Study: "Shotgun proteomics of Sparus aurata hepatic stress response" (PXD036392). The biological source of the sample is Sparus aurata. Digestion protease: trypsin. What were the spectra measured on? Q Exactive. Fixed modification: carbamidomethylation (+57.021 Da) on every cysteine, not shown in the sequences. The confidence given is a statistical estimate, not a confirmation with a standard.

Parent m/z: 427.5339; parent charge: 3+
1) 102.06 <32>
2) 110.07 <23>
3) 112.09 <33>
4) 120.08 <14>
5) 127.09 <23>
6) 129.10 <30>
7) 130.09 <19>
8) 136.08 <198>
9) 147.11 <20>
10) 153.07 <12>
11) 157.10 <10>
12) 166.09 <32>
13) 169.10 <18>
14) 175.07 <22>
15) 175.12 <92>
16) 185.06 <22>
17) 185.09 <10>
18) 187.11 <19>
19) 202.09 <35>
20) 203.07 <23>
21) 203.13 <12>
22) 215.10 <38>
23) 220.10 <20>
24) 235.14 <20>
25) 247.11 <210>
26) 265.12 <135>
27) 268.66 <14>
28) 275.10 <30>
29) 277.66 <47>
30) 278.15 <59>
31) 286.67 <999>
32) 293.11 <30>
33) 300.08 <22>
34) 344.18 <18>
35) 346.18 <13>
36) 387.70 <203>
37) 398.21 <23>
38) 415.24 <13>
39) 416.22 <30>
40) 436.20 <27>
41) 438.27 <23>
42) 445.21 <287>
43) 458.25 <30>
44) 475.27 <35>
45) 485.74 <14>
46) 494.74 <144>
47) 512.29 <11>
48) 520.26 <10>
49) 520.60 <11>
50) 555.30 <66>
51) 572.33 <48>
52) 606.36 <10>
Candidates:
1) EYVDSDPSGRR (very high)
Modified residues: none | Monoisotopic mass: 1279.5793 Da | Precursor error: +0.5 ppm | Bond coverage: 7 of 10 | From protein: Scinderin like b (scinlb, A0A671XT38) | Residues: 726-736 | Taxon: Sparus aurata
Fragment matches:
a1 102.06
immonium R-NH3 112.09
immonium Y 136.08
int(PS-CO) 157.10
int(DS-CO) 175.07
y1 175.12
int(DS-H2O) 185.06
int(PS) 185.09
int(VD-CO) 187.11
int(DS) 203.07
int(VD) 215.10
a2 265.12
b2-H2O 275.10
y5-H2O 2+ 277.66
y5-NH3 2+ 278.15
y5 2+ 286.67
b2 293.11
y6 2+ 344.18
y7 2+ 387.70
int(PSGR) 398.21
y8-H2O 2+ 436.20
y8 2+ 445.21
y4-NH3 458.25
y4 475.27
y9-H2O 2+ 485.74
y9 2+ 494.74
y5-NH3 555.30
y5 572.33